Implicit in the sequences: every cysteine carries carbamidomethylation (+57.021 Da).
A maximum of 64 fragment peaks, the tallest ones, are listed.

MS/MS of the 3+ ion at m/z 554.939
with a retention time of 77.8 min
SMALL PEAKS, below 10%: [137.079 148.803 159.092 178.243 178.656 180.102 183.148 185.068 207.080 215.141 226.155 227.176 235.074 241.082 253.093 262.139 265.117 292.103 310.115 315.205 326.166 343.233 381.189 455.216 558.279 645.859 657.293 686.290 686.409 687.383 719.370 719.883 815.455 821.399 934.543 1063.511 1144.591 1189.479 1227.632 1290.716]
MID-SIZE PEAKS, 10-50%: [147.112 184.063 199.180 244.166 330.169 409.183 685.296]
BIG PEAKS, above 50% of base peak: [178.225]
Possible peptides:
#1 HDGVFEYEETIVPK (0.99)
Calculated mass: 1661.7937 Da; Matched intensity: 31%; Bonds covered: 9 of 13; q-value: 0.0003
Assigned peaks: {"y1": 147.112, "y2-H2O": 226.155, "y2": 244.166, "b2": 253.093, "b3-H2O": 292.103, "b3": 310.115, "y3": 343.233, "a4": 381.189, "b4": 409.183, "b6": 685.296, "y6": 686.409, "y7": 815.455, "b10-H2O": 1189.479}

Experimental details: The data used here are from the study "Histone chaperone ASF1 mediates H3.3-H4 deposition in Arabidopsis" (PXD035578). The sample is from Arabidopsis thaliana. Recorded for this sample: strain: Col-0; method: IP-MS, 140 min gradient, Orbitrap. Protease: trypsin. Ions fragmented via HCD.